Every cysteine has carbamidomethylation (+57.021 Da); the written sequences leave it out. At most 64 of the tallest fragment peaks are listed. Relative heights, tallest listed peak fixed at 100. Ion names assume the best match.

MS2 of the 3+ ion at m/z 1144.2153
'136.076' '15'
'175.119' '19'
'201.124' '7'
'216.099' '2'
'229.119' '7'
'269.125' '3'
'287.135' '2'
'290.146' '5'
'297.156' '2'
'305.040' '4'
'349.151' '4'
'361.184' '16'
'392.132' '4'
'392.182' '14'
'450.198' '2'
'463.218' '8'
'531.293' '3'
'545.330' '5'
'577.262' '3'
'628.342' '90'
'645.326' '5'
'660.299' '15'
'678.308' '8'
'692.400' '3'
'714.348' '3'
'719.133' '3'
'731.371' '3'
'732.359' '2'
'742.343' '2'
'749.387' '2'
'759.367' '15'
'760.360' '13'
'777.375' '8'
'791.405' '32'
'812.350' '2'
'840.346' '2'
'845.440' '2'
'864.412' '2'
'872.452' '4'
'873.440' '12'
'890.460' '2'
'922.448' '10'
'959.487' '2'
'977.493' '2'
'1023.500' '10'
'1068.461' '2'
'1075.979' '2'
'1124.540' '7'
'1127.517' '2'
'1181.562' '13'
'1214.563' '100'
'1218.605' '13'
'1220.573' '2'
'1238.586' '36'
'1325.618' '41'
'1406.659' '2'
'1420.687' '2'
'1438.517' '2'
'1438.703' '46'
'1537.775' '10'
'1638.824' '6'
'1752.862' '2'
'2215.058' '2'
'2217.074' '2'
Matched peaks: y1 at 175.119, y2 at 290.146, y3 at 361.184, y5 at 531.293, y6 at 628.342, y7 at 791.405, y8 at 922.448, y9 at 1023.500, y10 at 1124.540, y11 at 1181.562, y12 at 1238.586, y13 at 1325.618, y14 at 1438.703, y15 at 1537.775, y12-H2O at 1220.573, y14-H2O at 1420.687, internal LS at 201.124, internal GGT at 216.099, internal DI at 229.119, internal YAN at 349.151, internal DLY at 392.182, internal DLYA at 463.218, immonium Y at 136.076
Peptide: [+43.0058]-MKCDIDIRKDLYANNVLSGGTTMYPGIADR (85%); alternatively something unlisted (15%)
Chemical formula: C145H236N42O48S3; Calculated monoisotopic mass: 3429.6479 Da; Precursor error: -7.0 ppm; Share of listed intensity explained: 59%; Backbone bonds with an ion: 14 of 29; Observed mass: 3429.624 Da; Order not fixed by the main ion series: M1-N15, G26-I27

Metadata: Taxon: Homo sapiens. Conditions of this sample: material: kidney tissue; method: LC-MS/MS, Q Exactive HF. The fragments were produced by HCD.